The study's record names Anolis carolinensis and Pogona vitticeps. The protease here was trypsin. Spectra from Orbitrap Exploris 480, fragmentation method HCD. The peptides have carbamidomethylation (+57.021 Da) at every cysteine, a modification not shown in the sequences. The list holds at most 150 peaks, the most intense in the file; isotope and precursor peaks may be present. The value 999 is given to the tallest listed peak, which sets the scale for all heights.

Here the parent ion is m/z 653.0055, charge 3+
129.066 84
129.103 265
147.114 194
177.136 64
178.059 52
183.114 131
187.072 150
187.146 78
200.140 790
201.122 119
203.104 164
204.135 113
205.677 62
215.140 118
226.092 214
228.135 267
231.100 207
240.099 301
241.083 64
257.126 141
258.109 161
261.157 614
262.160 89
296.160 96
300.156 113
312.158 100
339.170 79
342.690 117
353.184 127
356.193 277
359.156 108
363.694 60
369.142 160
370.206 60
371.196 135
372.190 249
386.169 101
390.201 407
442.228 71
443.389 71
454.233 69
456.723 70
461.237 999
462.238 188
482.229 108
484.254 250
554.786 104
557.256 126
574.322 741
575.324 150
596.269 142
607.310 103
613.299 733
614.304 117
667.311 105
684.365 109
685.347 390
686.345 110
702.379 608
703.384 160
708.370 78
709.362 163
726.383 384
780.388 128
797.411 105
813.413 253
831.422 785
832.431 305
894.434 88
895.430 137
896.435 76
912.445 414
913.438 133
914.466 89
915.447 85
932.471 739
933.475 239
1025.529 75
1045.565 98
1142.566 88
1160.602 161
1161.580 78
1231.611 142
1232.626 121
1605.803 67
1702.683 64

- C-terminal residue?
  Lysine (K).

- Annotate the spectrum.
  y1 +K 147.114, y2 +G 204.135, y3 +G 261.157, y4 +E 390.201, y5 +A 461.237, y6 +I 574.322, y7 +Q 702.379, y8 +E 831.422, y9 +T 932.471, y10 +L 1045.565, y12 +AD 1231.611, b2 +NL 228.135, b3 +Q 356.193, b4 +Q 484.254, b5 +E 613.299, b6 +I 726.383, b7 +A 797.411, b8 +D 912.445, b9 +L 1025.529, y1-18 129.103, y4-18 372.190, y7-18 684.365, y7-17 685.347, y7-18(2+) 342.690, y8-18 813.413, y9-18 914.466, y9-17 915.447, y11-18 1142.566, y12-18(2+) 607.310, b3-17 339.170, b5-17 596.269, b6-18 708.370, b6-17 709.362, b7-17 780.388, b8-18 894.434, a2 200.140, internal AD 187.072, internal LT-28 187.146, internal TE-28 203.104, internal LT 215.140, internal TE 231.100, internal QE-18 240.099, internal QQ 257.126, internal QE 258.109, internal IAD 300.156, internal QEI-18 353.184, internal TEQ 359.156, internal QEI 371.196, internal QQE 386.169, internal QEIA 442.228, y3 isotope 262.160, y5 isotope 462.238, y6 isotope 575.324, b5 isotope 614.304, y7-17 isotope 686.345, y7 isotope 703.384, y8 isotope 832.431, y9 isotope 933.475

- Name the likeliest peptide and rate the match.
  - NLQQEIADLTEQIAEGGK | very high